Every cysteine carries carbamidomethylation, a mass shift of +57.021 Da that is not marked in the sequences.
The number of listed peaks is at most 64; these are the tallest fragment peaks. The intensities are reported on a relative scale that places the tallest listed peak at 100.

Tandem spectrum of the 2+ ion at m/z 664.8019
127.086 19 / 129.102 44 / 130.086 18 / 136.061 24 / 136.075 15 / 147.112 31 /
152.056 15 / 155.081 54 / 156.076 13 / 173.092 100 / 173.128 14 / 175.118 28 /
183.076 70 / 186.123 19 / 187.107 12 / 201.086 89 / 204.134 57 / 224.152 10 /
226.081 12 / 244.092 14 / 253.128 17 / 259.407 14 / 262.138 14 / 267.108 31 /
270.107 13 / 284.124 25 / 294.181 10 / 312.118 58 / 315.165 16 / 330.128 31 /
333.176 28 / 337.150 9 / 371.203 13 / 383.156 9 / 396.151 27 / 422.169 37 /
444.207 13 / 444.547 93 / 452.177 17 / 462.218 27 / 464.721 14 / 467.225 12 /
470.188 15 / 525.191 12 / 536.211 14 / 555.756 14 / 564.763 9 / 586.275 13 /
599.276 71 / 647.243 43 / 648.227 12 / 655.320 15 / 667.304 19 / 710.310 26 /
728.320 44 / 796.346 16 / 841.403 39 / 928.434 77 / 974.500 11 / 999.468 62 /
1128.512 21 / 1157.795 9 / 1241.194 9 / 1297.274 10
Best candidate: EAEASLEHEEGK
Conf.: 0.99
Mods: none
Formula: C54H85N15O24
Precursor error: +0.0 ppm
Share of listed intensity explained: 63%
Bond coverage: 10 of 11
Neutral mass: 1327.589 Da
Residues the ladder does not order: E1-A2
Matched peaks: {"y1-H2O": 129.102, "y1-NH3": 130.086, "y1": 147.112, "a2": 173.092, "b2-H2O": 183.076, "y2-H2O": 186.123, "y2-NH3": 187.107, "b2": 201.086, "y2": 204.134, "internal EH": 267.108, "b3-H2O": 312.118, "y3-H2O": 315.165, "b3": 330.128, "y3": 333.176, "b4-H2O": 383.156, "internal EHE": 396.151, "y4-H2O": 444.207, "y4": 462.218, "y8 2+": 464.721, "internal SLEH": 467.225, "b5-H2O": 470.188, "internal EHEE": 525.191, "y10-H2O 2+": 555.756, "y10 2+": 564.763, "y5": 599.276, "y6-H2O": 710.310, "y6": 728.320, "y7": 841.403, "y8": 928.434, "y9": 999.468, "y10": 1128.512}

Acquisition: Taxonomy: Homo sapiens. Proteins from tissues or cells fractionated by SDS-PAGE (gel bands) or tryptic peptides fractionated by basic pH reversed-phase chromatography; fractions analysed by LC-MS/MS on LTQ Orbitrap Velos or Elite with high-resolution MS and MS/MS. Sample conditions: clinical group: histologically normal; time: adult; material: heart; extract: basic reversed-phase peptide fractionation; method: basic reversed-phase fractionation, LTQ Orbitrap Elite; fraction: 22. Fragmentation method: HCD.